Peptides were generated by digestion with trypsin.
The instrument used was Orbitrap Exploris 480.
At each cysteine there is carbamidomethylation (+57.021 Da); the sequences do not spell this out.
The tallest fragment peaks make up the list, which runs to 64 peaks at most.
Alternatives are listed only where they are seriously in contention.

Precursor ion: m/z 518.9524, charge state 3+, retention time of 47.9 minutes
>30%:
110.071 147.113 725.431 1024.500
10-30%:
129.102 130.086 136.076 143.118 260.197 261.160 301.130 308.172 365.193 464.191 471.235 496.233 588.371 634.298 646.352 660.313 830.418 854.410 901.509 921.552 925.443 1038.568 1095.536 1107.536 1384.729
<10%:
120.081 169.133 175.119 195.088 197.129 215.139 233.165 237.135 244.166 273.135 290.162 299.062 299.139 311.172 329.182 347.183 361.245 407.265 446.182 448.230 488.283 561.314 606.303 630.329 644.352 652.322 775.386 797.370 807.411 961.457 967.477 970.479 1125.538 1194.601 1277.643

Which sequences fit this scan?
AVHYYPVHGAVTIK
Probability: 0.99

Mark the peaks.
y1+ (147.11) | y2+ (260.20) | y3+ (361.25) | y6+ (588.37) | y7+ (725.43) | y9+ (921.55) | y12+ (1384.73) | b3+ (308.17) | b4+ (471.24) | b5+ (634.30) | b7+ (830.42) | b8+ (967.48) | b9+ (1024.50) | b10+ (1095.54) | b11+ (1194.60) | y1-H2O+ (129.10) | y1-NH3+ (130.09) | b3-H2O+ (290.16) | b12-H2O+ (1277.64) | a2+ (143.12) | a5+ (606.30) | internal PV-CO (169.13) | internal HG (195.09) | internal PV (197.13) | internal TI (215.14) | internal VH (237.14) | internal HY-CO (273.14) | internal HY (301.13) | internal GAVT (329.18) | internal VHGA (365.19) | internal HYY (464.19) | internal PVHGAV (561.31) | imm(H) (110.07) | imm(Y) (136.08)

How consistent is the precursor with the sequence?
The theoretical value, m/z 518.9524, yields a relative error of 0.0 ppm.